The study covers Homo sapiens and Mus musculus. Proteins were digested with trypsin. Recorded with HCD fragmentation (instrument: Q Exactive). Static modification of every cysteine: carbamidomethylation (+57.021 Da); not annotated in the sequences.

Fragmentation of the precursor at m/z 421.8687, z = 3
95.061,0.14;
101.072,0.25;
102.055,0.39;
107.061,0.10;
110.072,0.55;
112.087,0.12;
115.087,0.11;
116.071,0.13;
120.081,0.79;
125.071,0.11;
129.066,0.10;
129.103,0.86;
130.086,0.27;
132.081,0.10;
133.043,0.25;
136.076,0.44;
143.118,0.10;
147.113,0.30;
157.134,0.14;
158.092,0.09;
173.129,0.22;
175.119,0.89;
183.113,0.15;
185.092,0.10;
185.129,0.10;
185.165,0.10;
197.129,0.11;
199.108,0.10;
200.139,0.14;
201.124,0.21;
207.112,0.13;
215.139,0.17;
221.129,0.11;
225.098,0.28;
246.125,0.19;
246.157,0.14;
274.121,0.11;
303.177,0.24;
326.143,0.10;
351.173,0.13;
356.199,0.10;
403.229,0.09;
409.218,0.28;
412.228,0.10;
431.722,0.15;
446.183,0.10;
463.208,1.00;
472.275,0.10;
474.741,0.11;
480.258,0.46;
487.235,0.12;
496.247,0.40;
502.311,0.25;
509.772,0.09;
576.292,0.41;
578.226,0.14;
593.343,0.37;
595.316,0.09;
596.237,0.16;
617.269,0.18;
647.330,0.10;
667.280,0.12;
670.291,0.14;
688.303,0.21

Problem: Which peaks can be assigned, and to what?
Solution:
m/z 101.072: imm. Q
m/z 110.072: imm. H
m/z 112.087: imm. R-NH3
m/z 120.081: imm. F
m/z 133.043: imm. C(cam)
m/z 158.092: y1-NH3
m/z 175.119: y1
m/z 225.098: b2
m/z 303.177: y2
m/z 326.143: b3
m/z 446.183: y3-NH3
m/z 463.208: y3
m/z 576.292: y4
m/z 617.269: b6
m/z 647.330: y5
m/z 670.291: b7-H2O
m/z 688.303: b7

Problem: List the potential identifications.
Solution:
1. SHTSFGALCQR - very strong, 99%
Probably co-isolated: DAHGNTALAYAR (3+), giving y2 246.157, y3 409.218, y4 480.258, y5 593.343, b7 667.280